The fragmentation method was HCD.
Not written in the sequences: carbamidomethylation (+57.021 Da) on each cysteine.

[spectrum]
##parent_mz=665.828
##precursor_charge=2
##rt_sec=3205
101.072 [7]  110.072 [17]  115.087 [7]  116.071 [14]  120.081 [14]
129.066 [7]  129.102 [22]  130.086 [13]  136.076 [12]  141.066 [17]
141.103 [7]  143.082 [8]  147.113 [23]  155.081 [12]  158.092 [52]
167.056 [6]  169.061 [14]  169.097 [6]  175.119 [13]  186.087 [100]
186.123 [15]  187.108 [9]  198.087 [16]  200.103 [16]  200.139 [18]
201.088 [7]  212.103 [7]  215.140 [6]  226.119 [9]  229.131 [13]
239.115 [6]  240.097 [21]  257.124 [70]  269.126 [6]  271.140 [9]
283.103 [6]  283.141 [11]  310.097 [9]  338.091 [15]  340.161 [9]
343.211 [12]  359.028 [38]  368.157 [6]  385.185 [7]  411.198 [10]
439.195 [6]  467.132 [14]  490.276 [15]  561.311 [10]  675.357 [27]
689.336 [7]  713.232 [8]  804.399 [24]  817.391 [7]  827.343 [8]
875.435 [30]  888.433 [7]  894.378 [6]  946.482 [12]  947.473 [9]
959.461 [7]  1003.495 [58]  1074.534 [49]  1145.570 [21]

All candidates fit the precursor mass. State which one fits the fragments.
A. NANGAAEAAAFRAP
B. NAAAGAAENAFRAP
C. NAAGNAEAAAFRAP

(B)
The b and y ion matches total 7 for A, 15 for B and 9 for C.

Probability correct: 99%
Fragment matches: {"y1": 116.07, "y2": 187.11, "y3": 343.21, "y4": 490.28, "y5": 561.31, "y6": 675.36, "y7": 804.40, "y8": 875.44, "y9": 946.48, "y10": 1003.50, "y11": 1074.53, "y12": 1145.57, "b2": 186.09, "b3": 257.12, "b5": 385.19, "y2-H2O": 169.10, "b2-NH3": 169.06, "b3-H2O": 239.12, "b3-NH3": 240.10, "b5-NH3": 368.16, "b6-NH3": 439.20, "a2": 158.09, "a3": 229.13, "AG-CO internal": 101.07, "AA-CO internal": 115.09, "AG internal": 129.07, "AA internal": 143.08, "AAG internal": 200.10, "AE internal": 201.09, "AAAG internal": 271.14, "F immonium": 120.08}